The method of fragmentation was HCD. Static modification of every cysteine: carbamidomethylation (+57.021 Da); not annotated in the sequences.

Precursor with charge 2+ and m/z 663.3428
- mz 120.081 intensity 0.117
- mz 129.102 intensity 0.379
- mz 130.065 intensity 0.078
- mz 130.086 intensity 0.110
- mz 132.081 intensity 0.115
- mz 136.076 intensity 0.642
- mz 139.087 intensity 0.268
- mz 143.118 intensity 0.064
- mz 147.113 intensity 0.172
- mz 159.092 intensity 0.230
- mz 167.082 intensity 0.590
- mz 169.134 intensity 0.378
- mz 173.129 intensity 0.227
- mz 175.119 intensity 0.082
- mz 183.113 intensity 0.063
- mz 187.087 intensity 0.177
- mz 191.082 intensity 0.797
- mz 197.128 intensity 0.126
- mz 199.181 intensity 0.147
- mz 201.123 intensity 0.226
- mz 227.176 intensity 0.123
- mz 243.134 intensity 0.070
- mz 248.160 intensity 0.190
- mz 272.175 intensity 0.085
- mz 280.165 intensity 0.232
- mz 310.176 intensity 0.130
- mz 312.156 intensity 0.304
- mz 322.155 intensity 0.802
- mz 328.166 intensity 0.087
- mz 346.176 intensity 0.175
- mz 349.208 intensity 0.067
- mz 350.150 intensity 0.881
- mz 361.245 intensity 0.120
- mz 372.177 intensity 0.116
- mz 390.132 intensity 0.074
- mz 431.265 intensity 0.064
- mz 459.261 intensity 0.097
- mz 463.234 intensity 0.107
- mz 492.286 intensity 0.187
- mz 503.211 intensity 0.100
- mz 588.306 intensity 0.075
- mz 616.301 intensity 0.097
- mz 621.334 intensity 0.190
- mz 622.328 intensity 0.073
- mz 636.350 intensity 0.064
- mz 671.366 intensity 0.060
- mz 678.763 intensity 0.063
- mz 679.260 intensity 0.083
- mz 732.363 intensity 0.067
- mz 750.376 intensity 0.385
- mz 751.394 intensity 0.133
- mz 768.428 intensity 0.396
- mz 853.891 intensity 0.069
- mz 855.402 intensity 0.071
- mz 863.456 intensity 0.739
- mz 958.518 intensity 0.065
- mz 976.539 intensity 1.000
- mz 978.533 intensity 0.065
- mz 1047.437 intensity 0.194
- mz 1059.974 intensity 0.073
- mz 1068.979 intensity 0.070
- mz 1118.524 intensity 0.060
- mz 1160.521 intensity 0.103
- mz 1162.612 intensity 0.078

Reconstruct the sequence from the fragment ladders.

A neutral mass of 1324.671 Da follows from the precursor at m/z 663.3428 with charge 2+.

y series | from C-terminus | start H2O + H+ (19.018):
y1 147.113: +128.095 = K
y2 248.160: +101.047 = T
y3 361.245: +113.085 = L/I
y4 492.286: +131.041 = M
y5 621.334: +129.048 = E
y6 750.376: +129.042 = E
y7 863.456: +113.080 = L/I
y8 976.539: +113.083 = L/I
y9 1162.612: +186.073 = W
Beyond the last y ion, up to the whole peptide (MH+): 163.07 = Y

The b ladder begins at 1.007 (a proton) and is read from the N-terminus:
b2 350.150: +349.143 = perhaps W + Y (order unknown)
b3 463.234: +113.084 = L/I

The peptide that matches is YWLLEEMLTK, with a calculated mass of 1324.674 Da. Note that the steps do not separate L from I.

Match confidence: 0.99
Peak identities: 147.113 y1; 248.160 y2; 361.245 y3; 492.286 y4; 621.334 y5; 750.376 y6; 863.456 y7; 976.539 y8; 1162.612 y9; 350.150 b2; 463.234 b3; 129.102 y1-H2O; 130.086 y1-NH3; 732.363 y6-H2O; 322.155 a2; 199.181 int(LL-CO); 227.176 int(LL); 243.134 int(LE); 372.177 int(LEE); 390.132 int(EEM); 136.076 immonium Y; 159.092 immonium W